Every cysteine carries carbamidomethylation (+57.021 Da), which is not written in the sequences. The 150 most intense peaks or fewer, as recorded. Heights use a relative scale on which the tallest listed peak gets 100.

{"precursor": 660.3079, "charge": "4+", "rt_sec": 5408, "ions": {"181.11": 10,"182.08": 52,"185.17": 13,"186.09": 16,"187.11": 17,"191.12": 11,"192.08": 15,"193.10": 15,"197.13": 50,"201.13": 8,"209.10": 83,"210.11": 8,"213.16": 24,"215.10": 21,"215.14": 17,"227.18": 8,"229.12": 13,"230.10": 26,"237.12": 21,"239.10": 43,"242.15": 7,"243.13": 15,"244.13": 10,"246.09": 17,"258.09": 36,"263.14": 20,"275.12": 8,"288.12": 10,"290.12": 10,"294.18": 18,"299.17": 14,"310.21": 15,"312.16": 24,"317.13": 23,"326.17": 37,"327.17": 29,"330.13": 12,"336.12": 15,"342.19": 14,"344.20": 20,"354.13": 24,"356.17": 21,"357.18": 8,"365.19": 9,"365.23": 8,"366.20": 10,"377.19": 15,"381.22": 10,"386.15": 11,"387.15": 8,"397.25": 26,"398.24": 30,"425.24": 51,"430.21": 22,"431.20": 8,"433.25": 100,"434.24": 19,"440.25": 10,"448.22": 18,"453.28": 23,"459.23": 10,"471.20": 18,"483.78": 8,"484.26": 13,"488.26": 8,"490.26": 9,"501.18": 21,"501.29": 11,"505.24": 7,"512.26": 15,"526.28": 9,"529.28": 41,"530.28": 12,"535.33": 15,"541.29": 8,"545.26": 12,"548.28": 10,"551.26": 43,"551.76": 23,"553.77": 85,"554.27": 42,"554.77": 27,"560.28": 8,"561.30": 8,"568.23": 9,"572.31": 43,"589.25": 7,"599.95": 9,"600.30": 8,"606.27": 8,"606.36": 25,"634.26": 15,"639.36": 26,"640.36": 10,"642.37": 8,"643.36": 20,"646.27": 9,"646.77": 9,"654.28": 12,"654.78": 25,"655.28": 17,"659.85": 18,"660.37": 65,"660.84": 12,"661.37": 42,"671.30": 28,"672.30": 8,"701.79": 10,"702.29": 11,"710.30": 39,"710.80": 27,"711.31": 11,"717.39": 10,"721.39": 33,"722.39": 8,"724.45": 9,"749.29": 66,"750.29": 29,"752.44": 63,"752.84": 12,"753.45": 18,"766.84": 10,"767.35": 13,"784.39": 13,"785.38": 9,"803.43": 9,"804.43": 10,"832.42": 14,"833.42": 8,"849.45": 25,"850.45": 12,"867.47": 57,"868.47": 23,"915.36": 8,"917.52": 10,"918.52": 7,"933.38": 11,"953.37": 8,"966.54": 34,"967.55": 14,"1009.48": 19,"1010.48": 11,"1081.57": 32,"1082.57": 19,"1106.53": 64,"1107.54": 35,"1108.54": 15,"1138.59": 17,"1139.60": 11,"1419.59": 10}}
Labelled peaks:
- 294.18: y2
- 365.23: y3
- 535.33: y5
- 606.36: y6
- 721.39: y7
- 849.45: y8
- 1009.48: y9
- 505.24: y9(2+)
- 1106.53: y10
- 553.77: y10(2+)
- 209.10: b2
- 356.17: b3
- 471.20: b4
- 634.26: b5
- 749.29: b6
- 933.38: b8
- 646.27: b11(2+)
- 1419.59: b12
- 710.30: b12(2+)
- 766.84: b13(2+)
- 832.42: y8-NH3
- 545.26: y10-NH3(2+)
- 915.36: b8-H2O
- 701.79: b12-NH3(2+)
- 181.11: a2
- 606.27: a5
- 242.15: int(AGL)
- 357.18: int(DQI)
- 386.15: int(PCQ)
- 501.18: int(PCQD)
- 671.30: int(PSKDDQ)
- 210.11: b2 M+1
- 554.27: y10(2+) M+1
- 554.77: y10(2+) M+2
- 646.77: b11(2+) M+1
- 672.30: int(PSKDDQ) M+1
- 702.29: b12-NH3(2+) M+1
- 710.80: b12(2+) M+1
- 722.39: y7 M+1
- 750.29: b6 M+1
- 850.45: y8 M+1
- 1010.48: y9 M+1
- 1107.54: y10 M+1
- 1108.54: y10 M+2
Suggested sequence: AHFDYDPSKDDQIPCQDAGLAFK - very high
Modified residues: only the fixed ones; Explained intensity: 32%; Species: Nematostella vectensis; Stretches of unproven order: A1-H2, P7-S8, K9-D11, G19-L20, F22-K23

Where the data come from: The sample material stems from Nematostella vectensis. Sample details: material: whole polyps (3 females pooled); strain: North Carolina population; treatment: control (20 °C, normal conditions). The peptides result from digestion with trypsin. Mass spectrometer: Q Exactive. Fragmentation method: HCD.